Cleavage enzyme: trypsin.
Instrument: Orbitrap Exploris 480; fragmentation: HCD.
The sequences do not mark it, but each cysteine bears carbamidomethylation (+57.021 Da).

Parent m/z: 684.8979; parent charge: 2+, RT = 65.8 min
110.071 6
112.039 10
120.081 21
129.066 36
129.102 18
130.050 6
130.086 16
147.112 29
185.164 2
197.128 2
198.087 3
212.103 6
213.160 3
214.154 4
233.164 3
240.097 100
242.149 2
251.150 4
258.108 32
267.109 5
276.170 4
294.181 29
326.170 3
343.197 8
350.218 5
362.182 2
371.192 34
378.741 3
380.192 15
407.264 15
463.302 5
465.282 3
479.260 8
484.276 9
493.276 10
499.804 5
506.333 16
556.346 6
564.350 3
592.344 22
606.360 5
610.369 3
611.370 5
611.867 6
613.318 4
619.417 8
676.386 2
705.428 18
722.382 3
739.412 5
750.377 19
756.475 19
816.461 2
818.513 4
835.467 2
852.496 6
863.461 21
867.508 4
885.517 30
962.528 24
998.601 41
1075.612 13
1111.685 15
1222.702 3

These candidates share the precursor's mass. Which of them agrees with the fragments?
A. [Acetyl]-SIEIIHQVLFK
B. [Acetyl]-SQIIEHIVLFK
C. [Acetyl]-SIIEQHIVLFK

It is B, [Acetyl]-SQIIEHIVLFK. Matched b and y ions stand at 9 for A, 21 for B and 14 for C.

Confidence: 99%
Fragment matches: 147.112 (y1), 294.181 (y2), 407.264 (y3), 506.333 (y4), 619.417 (y5), 756.475 (y6), 378.741 (y6(2+)), 885.517 (y7), 998.601 (y8), 499.804 (y8(2+)), 1111.685 (y9), 556.346 (y9(2+)), 130.050 (b1), 258.108 (b2), 371.192 (b3), 484.276 (b4), 613.318 (b5), 750.377 (b6), 863.461 (b7), 962.528 (b8), 1075.612 (b9), 129.102 (y1-H2O), 130.086 (y1-NH3), 276.170 (y2-H2O), 867.508 (y7-H2O), 611.370 (y10-H2O(2+)), 611.867 (y10-NH3(2+)), 240.097 (b2-H2O), 343.197 (a3), 722.382 (a6), 835.467 (a7), 676.386 (prec-NH3(2+)), 185.164 (internal IV-CO), 213.160 (internal IV), 214.154 (internal QI-CO), 242.149 (internal QI), 251.150 (internal HI), 267.109 (internal EH), 350.218 (internal HIV), 362.182 (internal IEH-H2O), 380.192 (internal IEH), 463.302 (internal HIVL), 479.260 (internal EHIV), 493.276 (internal IIEH), 110.071 (Imm-H), 120.081 (Imm-F)